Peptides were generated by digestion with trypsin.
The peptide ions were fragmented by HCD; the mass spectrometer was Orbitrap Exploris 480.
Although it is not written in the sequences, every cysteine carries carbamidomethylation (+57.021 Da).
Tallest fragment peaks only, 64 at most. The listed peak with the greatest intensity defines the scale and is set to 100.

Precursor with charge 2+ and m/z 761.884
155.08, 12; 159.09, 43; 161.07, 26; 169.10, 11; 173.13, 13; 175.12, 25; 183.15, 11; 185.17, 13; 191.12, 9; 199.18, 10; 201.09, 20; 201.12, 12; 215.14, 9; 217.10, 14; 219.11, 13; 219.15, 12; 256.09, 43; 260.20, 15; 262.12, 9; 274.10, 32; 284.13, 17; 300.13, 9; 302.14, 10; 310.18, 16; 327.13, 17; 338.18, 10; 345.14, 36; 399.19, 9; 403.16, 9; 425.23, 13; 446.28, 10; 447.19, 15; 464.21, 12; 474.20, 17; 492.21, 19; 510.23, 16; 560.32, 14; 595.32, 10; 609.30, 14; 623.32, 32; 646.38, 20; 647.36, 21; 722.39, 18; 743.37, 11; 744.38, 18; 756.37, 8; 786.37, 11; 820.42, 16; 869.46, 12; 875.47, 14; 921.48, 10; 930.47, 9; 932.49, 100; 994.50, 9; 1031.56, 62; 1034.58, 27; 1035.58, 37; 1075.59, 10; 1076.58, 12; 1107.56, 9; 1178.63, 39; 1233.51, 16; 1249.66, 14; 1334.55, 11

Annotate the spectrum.
- 310.18: y2
- 560.32: y4
- 647.36: y5
- 875.47: y7
- 932.49: y8
- 1031.56: y9
- 1178.63: y10
- 1249.66: y11
- 274.10: b3
- 345.14: b4
- 492.21: b5
- 256.09: b3-H2O
- 327.13: b4-H2O
- 474.20: b5-H2O
- 464.21: a5
- 338.18: int. LSH

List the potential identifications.
1. GSEAFVGDLSHIYK	0.99

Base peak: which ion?
The identity of the m/z 932.49 peak is y8: the last 8 residues (GDLSHIYK), charge 1+.

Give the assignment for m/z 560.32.
The peak at m/z 560.32 is the ion y4, which here means the last 4 residues (HIYK), charge 1+.

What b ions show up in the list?
b3, b4 and b5.